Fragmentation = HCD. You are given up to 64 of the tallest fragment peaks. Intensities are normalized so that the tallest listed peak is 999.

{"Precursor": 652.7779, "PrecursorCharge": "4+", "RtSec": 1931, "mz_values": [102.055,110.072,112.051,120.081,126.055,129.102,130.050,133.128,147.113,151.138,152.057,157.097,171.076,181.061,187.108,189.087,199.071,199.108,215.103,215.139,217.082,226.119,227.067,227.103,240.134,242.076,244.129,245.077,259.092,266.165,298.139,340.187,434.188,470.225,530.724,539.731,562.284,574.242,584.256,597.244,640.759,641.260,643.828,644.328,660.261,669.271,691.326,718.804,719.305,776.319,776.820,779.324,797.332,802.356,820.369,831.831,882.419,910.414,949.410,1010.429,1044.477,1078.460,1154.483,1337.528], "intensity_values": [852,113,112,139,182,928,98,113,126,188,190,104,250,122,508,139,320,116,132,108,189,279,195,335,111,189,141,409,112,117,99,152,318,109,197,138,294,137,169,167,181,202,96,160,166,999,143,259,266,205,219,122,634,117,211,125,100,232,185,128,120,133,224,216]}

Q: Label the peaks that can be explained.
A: 669.271: y12²⁺ | 129.102: internal VG-CO | 102.055: a1 | 797.332: b7-H2O | 187.108: internal DV-CO | 245.077: internal ED | 227.103: internal PE | 199.071: b2-H2O | 434.188: y4 | 562.284: y5 | 719.305: y13²⁺ 13C | 718.804: y13²⁺ | 910.414: b8-H2O | 1154.483: b10-H2O | 776.820: y14²⁺ 13C | 1337.528: y12 | 820.369: y7 | 776.319: y14²⁺ | 641.260: y11²⁺ 13C | 530.724: y9-H2O²⁺ | 227.067: internal ED-H2O | 217.082: b2 | 949.410: y8 | 640.759: y11²⁺ | 584.256: internal PEIED | 597.244: y10²⁺ | 660.261: y12-H2O²⁺ | 340.187: internal PEI | 691.326: y6 | 244.129: internal DK | 189.087: a2 | 539.731: y9²⁺ | 1078.460: y9 | 215.103: internal DV | 1010.429: y18²⁺ | 831.831: y15-H2O²⁺ | 802.356: y7-H2O | 199.108: internal PE-CO | 259.092: internal EE | 470.225: internal EDKP | 157.097: internal VG

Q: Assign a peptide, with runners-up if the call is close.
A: ESEDKPEIEDVGSDEEEEKKDGD, probability 99%

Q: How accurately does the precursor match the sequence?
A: The calculated m/z equals 652.7781; accordingly, the error equals -0.2 ppm.

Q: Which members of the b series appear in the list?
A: b2.

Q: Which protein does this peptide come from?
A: Heat shock protein HSP 90-alpha (HSP90AA1, P07900), residues 251 to 273.